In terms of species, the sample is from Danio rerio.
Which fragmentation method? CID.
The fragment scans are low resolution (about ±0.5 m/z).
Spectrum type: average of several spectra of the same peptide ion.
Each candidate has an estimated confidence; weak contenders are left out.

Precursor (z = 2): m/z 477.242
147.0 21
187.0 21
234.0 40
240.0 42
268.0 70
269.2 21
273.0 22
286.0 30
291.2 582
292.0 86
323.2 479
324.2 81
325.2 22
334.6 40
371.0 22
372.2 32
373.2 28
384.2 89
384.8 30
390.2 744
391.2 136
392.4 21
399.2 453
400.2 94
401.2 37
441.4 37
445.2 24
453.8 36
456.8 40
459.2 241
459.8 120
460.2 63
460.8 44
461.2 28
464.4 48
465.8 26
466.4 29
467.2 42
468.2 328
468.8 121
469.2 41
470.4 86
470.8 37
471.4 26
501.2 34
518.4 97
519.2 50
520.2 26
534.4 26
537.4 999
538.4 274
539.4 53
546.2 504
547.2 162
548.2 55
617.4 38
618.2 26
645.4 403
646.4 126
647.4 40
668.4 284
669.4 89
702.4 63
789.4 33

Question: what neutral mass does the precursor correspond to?
(m/z − 1.00728) × 2 = 952.469 Da.

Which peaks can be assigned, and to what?
- y1+ +K, 147.0
- y3+ +GS, 291.2
- y4+ +V, 390.2
- y5+ +F, 537.4
- y6+ +M, 668.4
- y7++ +V, 384.2
- y4-H2O+, 372.2
- b4-H2O+, 399.2
- b5-H2O+, 546.2
- b6-H2O+, 645.4
- b7-H2O+, 702.4
- b8-H2O+, 789.4
- prec-H2O++, 468.2
- y4+ isotope, 391.2
- b4-H2O+ isotope, 400.2
- y5+ isotope, 538.4
- b5-H2O+ isotope, 547.2
- b6-H2O+ isotope, 646.4
- y6+ isotope, 669.4

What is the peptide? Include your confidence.
EGVMFVGSK
Estimated probability: 0.99

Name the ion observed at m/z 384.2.
The ion observed at m/z 384.2 is y7++. It represents the last 7 residues (VMFVGSK), charge 2+.

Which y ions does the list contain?
y1, y3, y4, y5, y6 and y7.

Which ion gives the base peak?
The signal at m/z 537.4 is annotated y5+: the last 5 residues (FVGSK), charge 1+.